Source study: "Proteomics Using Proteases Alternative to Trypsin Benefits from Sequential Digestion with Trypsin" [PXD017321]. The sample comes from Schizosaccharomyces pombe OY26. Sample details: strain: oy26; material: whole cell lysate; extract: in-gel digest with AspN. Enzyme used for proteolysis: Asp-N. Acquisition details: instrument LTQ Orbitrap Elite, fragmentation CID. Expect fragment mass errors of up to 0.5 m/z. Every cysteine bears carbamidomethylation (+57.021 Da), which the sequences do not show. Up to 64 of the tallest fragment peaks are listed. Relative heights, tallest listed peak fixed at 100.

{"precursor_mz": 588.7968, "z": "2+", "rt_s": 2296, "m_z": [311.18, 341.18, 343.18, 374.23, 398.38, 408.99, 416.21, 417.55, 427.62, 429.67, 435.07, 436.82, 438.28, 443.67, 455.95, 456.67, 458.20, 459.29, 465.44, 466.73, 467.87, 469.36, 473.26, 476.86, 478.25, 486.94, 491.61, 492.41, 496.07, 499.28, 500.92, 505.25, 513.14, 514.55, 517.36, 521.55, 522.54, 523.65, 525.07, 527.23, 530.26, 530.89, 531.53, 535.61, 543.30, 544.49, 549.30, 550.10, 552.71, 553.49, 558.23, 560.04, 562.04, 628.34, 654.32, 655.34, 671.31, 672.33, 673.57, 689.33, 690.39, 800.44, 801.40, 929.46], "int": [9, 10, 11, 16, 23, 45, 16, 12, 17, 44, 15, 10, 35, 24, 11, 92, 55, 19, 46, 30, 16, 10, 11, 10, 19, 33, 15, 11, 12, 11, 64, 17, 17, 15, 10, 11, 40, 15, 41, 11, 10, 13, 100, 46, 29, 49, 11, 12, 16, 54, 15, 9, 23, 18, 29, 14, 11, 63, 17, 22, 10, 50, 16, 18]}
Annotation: 505.25: y5, 438.28: y8^2, 531.53: y10^2, 458.20: b4, 672.33: b6, 800.44: b7, 929.46: b8, 465.44: b8^2, 500.92: b9^2, 544.49: b10^2, 654.32: b6-H2O, 459.29: b4 iso1, 801.40: b7 iso1
Possible peptides: {"DADRITKEASA": "confident"}
Mods: none | Explained intensity: 36% | Backbone bonds with an ion: 8 of 10 | Order taken from the database: A2-D3, I5-T6